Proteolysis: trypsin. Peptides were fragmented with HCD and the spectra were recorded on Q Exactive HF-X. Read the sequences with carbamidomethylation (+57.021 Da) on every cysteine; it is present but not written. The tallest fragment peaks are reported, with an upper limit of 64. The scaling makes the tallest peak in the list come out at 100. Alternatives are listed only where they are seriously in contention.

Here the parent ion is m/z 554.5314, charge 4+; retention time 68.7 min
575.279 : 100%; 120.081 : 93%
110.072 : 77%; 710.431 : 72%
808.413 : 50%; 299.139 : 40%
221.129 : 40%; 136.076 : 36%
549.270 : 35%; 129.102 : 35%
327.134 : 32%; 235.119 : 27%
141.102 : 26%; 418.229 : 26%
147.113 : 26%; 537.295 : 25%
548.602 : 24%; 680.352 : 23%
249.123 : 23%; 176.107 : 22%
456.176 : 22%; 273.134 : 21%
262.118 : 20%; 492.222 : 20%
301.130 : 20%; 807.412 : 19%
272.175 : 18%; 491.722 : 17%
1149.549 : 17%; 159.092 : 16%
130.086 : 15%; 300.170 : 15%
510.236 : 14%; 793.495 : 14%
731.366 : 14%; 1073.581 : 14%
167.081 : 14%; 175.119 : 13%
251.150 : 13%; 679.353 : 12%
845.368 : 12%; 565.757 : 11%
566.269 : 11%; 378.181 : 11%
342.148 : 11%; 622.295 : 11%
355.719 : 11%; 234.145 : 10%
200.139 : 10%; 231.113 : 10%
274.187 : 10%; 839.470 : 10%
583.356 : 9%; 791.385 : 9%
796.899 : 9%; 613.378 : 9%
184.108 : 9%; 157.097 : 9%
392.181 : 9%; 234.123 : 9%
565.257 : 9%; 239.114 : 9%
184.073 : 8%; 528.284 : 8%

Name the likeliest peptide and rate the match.
FTFNINQNYPHEPPK[GG]VR
Confidence: 99%

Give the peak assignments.
110.072 is immonium H, 120.081 is immonium F, 136.076 is immonium Y, 175.119 is y1, 221.129 is a2, 231.113 is b2-H2O, 249.123 is b2, 274.187 is y2, 355.719 is y5^2+, 378.181 is b3-H2O, 492.222 is b4-H2O, 510.236 is b4, 537.295 is y8^2+, 613.378 is y4, 710.431 is y5, 731.366 is y11-NH3^2+, 796.899 is y12^2+, 839.470 is y6, 1073.581 is y8

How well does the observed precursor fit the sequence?
With a calculated m/z of 554.5315, the error comes to -0.2 ppm.

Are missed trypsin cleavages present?
No missed cleavages.

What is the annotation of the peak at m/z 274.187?
The peak at m/z 274.187 is assigned to y2, which represents the last 2 residues (VR), charge 1+.

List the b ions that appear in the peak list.
b2 and b4.